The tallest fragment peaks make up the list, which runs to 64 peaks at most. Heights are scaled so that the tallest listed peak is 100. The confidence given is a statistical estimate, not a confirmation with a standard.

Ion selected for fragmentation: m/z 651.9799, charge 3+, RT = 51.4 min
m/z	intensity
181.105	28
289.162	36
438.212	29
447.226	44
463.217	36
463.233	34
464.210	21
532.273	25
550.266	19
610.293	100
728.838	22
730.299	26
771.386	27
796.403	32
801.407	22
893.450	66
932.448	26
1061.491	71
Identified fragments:
ion	m/z
y2	289.162
y5	610.293
y7	796.403
y8	893.450
y8 2+	447.226
b8	801.407
b9	932.448
b10	1061.491
Candidates:
* TSK[Carbamidomethyl]PSVSGMEPSVFSSNR [outside chance, 30%]
* [Carbamidomethyl]-TSKPSVSGMEPSVFSSNR [outside chance, 5%]
* something else [favoured, 65%]
Precursor neutral mass: 1952.918 Da

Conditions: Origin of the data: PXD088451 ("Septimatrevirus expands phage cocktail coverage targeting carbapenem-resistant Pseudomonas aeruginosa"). Proteins were cut into peptides with trypsin. The data come from timsTOF HT.